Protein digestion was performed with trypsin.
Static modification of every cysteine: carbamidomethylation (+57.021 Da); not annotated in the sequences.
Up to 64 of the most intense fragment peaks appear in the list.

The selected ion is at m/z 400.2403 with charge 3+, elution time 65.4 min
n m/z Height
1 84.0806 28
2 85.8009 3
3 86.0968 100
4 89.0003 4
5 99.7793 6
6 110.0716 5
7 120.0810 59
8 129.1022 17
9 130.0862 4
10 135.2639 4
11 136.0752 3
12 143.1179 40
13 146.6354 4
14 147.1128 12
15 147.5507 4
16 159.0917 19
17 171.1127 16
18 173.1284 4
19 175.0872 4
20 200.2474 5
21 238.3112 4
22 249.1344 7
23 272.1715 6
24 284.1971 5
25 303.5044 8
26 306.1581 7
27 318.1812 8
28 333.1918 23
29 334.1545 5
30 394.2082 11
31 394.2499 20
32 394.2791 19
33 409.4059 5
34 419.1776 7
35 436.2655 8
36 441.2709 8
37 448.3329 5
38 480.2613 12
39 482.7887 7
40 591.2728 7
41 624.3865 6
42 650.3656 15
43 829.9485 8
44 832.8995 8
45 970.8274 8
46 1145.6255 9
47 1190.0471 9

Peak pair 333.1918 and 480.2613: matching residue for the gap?
Peak-to-peak difference 147.0695; matches phenylalanine (F), residue mass 147.0684.

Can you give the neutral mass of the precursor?
Evaluating 3 × (m/z − 1.00728) gives 1197.699 Da.

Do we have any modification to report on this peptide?
No modification to report.

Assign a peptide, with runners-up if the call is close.
1) KHGLLGLFWK: 99%

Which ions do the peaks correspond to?
84.0806 -> immonium K-NH3; 86.0968 -> immonium L/I; 110.0716 -> immonium H; 120.0810 -> immonium F; 129.1022 -> y1-H2O; 130.0862 -> y1-NH3; 143.1179 -> int. GL-CO; 147.1128 -> y1; 159.0917 -> immonium W; 171.1127 -> int. GL; 249.1344 -> b2-NH3; 284.1971 -> int. GLL; 306.1581 -> b3-NH3; 318.1812 -> int. GLF; 333.1918 -> y2; 334.1545 -> int. FW; 436.2655 -> b4; 480.2613 -> y3; 650.3656 -> y5

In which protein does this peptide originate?
Protein kish (G4LWZ9), residues 36 to 45.

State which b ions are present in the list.
b4.

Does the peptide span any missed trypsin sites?
1 missed, following K1.